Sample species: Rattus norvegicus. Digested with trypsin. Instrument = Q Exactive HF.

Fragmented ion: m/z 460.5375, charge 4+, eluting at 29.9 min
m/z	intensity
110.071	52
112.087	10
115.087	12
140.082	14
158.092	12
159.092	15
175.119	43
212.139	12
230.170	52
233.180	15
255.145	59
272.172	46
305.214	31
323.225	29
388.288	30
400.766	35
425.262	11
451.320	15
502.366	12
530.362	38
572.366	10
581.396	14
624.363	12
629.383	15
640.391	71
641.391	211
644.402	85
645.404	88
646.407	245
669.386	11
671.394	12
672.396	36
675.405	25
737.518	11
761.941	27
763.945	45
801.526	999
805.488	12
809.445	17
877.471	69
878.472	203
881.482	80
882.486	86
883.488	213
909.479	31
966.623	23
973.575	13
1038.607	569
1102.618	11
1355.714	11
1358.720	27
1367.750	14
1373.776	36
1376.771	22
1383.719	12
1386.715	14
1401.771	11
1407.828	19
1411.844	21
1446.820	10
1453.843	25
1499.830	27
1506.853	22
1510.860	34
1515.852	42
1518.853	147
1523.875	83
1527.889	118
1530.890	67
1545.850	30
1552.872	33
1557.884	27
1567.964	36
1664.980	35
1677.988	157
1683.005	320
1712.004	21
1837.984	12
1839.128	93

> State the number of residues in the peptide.
The peptide has 8 residues.

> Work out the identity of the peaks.
* 175.12 = y_1
* 272.17 = y_2
* 801.53 = y_4
* 973.58 = y_6
* 1102.62 = y_7
* 737.52 = b_1
* 1038.61 = b_4
* 1567.96 = b_6
* 158.09 = y_1-NH3
* 255.15 = y_2-NH3
* 1839.13 = precursor
* 112.09 = Imm-R-NH3
* 305.21 = tag ion

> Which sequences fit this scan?
[TMTpro]-K[TMTpro]EGDPK[TMTpro]PR [0.99]

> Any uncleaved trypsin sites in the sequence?
n = 1; after K1.

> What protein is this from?
LRP chaperone MESD (Mesd, Q5U2R7), residues 202 to 209 (shared; other genes: 1).

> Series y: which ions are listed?
y1, y2, y4, y6 and y7.